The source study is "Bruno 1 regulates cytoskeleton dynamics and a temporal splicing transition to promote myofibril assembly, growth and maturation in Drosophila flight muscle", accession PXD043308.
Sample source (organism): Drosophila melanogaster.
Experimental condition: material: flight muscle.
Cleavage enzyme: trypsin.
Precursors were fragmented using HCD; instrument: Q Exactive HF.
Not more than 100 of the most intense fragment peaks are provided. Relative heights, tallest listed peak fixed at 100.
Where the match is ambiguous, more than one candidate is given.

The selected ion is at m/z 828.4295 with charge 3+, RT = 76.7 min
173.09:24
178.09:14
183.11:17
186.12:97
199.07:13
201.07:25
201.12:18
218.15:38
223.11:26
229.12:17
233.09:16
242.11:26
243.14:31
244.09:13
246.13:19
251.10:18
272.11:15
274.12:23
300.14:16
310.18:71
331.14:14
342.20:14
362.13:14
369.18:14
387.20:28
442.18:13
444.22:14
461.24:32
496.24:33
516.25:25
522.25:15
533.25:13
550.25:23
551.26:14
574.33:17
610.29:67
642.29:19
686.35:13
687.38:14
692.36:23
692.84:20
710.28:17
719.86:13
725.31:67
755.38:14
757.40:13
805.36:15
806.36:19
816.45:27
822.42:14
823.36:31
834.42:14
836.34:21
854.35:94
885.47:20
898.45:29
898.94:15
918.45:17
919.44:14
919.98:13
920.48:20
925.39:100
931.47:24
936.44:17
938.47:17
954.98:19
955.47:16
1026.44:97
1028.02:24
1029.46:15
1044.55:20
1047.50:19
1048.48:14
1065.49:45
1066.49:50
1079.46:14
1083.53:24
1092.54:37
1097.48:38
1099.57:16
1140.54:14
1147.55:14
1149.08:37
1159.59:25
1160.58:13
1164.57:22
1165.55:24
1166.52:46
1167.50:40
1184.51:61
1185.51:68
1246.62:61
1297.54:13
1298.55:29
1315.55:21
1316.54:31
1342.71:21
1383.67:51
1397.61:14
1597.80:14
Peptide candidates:
  K[+58.0055]LESELQTLHSDLDELLNEAK: 75%
Measured neutral mass: 2482.267 Da
Peaks accounted for: 201.12 [y2-NH3]; 218.15 [y2]; 444.22 [y4-NH3]; 461.24 [y4]; 574.33 [y5]; 816.45 [y7]; 822.42 [precursor-H2O 3+]; 834.42 [b14 2+]; 898.94 [b15 2+]; 919.98 [y16 2+]; 920.48 [y16 2+ 13C]; 931.47 [y8]; 955.47 [b16 2+]; 1028.02 [y18 2+]; 1044.55 [y9]; 1083.53 [y19-H2O 2+]; 1092.54 [y19 2+]; 1149.08 [y20 2+]; 1159.59 [y10]; 1160.58 [b20-NH3 2+]; 1246.62 [y11]; 1383.67 [y12]; 1597.80 [y14]